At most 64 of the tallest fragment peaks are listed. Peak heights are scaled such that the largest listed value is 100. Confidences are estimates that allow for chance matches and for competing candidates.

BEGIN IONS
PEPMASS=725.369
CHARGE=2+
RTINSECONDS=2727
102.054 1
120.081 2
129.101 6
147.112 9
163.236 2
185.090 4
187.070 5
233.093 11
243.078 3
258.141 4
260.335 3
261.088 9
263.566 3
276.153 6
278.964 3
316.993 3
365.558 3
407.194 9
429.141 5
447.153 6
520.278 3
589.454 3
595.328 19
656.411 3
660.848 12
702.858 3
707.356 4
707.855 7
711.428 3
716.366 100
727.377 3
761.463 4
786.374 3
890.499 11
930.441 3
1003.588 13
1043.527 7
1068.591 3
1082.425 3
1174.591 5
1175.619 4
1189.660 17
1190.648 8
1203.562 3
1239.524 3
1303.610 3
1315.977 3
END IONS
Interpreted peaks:
- 147.112: y1 +K
- 276.153: y2 +E
- 407.194: y3 +M
- 520.278: y4 +L
- 761.463: y6 +KL
- 890.499: y7 +E
- 1003.588: y8 +I
- 1189.660: y10 +GE
- 595.328: y10++
- 660.848: y11++ +M
- 261.088: b2 +EM
- 447.153: b4 +GE
- 1043.527: b9
- 1174.591: b10 +M
- 1303.610: b11 +E
- 129.101: y1-H2O
- 258.141: y2-H2O
- 243.078: b2-H2O
- 429.141: b4-H2O
- 102.054: a1
- 233.093: a2
- 716.366: parent-H2O++
- 187.070: int GE
Candidate sequences:
* EMGEIEKLLMEK	99%
Elemental formula: C62H108N14O21S2
Calculated monoisotopic mass: 1448.7255 Da
Precursor neutral mass: 1448.723 Da
Order not shown by the fragments: G3-E4, K7-L8

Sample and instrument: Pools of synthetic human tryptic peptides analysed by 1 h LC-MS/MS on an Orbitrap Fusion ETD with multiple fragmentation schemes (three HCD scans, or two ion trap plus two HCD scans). Recorded for this sample: run type: standard. Fragmented using HCD. No biological sample was used; the peptides were synthesised.